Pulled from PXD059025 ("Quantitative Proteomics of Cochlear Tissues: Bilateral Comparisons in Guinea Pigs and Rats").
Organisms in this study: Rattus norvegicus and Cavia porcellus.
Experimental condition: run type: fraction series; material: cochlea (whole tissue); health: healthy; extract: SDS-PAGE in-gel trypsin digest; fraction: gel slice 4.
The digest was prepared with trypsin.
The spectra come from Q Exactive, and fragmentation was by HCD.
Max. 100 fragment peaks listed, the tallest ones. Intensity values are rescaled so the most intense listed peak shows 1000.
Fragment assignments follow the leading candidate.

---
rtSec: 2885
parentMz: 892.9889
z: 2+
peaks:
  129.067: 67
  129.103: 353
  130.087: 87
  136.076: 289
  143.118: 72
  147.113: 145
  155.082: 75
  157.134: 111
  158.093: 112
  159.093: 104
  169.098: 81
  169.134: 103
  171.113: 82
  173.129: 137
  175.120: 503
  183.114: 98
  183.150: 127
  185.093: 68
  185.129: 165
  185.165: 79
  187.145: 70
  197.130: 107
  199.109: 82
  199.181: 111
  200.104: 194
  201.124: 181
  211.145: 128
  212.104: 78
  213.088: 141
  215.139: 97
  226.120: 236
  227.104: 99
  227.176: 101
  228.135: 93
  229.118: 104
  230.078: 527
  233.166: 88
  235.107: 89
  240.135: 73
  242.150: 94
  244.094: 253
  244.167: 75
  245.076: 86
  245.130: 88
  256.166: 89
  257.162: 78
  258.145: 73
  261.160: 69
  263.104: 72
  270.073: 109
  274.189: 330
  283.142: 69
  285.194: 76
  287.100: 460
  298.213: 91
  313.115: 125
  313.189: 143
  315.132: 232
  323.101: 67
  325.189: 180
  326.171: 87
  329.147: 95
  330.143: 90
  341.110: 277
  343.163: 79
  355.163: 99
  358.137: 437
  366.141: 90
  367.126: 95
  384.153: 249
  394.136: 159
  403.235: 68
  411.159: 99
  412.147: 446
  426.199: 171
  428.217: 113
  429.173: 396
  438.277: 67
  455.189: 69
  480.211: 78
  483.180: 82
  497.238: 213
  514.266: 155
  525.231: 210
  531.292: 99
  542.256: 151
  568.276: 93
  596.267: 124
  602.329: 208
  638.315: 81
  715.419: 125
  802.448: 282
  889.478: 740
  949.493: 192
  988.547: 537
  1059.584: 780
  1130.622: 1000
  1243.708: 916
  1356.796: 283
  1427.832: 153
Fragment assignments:
1130.622 y11
1243.708 y12
1059.584 y10
889.478 y8
988.547 y9
230.078 b2
175.120 y1
287.100 b3
412.147 b5-NH3
358.137 b4
429.173 b5
274.189 y2
1356.796 y13
802.448 y7
341.110 b4-NH3
244.094 int DGA
315.132 int DGAA
525.231 b6-NH3
602.329 y5
200.104 int AQ
201.124 int SI
185.129 int AI
514.266 y4-NH3
1427.832 y14
542.256 b6
313.189 int IAQ
173.129 int SI-CO
715.419 y6
428.217 int AQEV
158.093 y1-NH3
157.134 int AI-CO
199.181 int IL-CO
270.073 b3-NH3
229.118 int EV
227.176 int IL
531.292 y4
183.114 int SI-H2O
329.147 int AQE
242.150 int AAV
298.213 int AIL
330.143 a4
256.166 int AAI
171.113 int AV
638.315 b7-NH3
257.162 y2-NH3
240.135 int AVS-H2O
258.145 int AVS
143.118 int AV-CO
403.235 y3
129.067 int GA
Call: NDGAAILAAVSSIAQEVR (99%)
Share of listed intensity explained: 68% | Bond coverage: 16 of 17 | Protein match: NADH-ubiquinone oxidoreductase 75 kDa subunit, mitochondrial (NDUFS1, H0V5Q8) | Residues: 485-502 | Residues whose order the peaks leave open: N1-D2